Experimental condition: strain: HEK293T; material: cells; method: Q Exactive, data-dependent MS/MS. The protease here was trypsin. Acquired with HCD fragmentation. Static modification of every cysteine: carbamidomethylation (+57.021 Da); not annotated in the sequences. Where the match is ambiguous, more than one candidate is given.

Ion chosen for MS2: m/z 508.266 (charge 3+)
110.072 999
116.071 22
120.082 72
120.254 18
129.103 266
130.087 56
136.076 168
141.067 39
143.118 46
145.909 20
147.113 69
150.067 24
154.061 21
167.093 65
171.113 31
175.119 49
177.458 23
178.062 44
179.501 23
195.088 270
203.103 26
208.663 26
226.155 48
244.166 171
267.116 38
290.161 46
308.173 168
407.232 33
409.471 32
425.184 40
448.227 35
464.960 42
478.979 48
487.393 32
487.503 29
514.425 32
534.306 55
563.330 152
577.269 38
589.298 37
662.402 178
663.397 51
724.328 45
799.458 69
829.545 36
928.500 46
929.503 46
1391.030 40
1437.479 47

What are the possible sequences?
LGHGTEEHVRYPK
Conf.: 0.99

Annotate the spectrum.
[(147.113, "y1 +K"), (244.166, "y2 +P"), (407.232, "y3 +Y"), (563.330, "y4 +R"), (662.402, "y5 +V"), (799.458, "y6 +H"), (928.500, "y7 +E"), (171.113, "b2 +LG"), (308.173, "b3 +H"), (724.328, "b7"), (129.103, "y1-H2O"), (130.087, "y1-NH3"), (226.155, "y2-H2O"), (290.161, "b3-H2O"), (448.227, "b5-H2O"), (577.269, "b6-H2O"), (143.118, "a2"), (167.093, "internal GH-CO"), (195.088, "internal GH"), (110.072, "imm H"), (136.076, "imm Y"), (929.503, "y7 M+1")]

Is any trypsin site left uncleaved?
1, located after R10.

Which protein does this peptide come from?
E3 ubiquitin-protein ligase HERC2 (HERC2, O95714), residues 689 to 701.

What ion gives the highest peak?
Ion imm H is the peak at m/z 110.072: the immonium ion of histidine.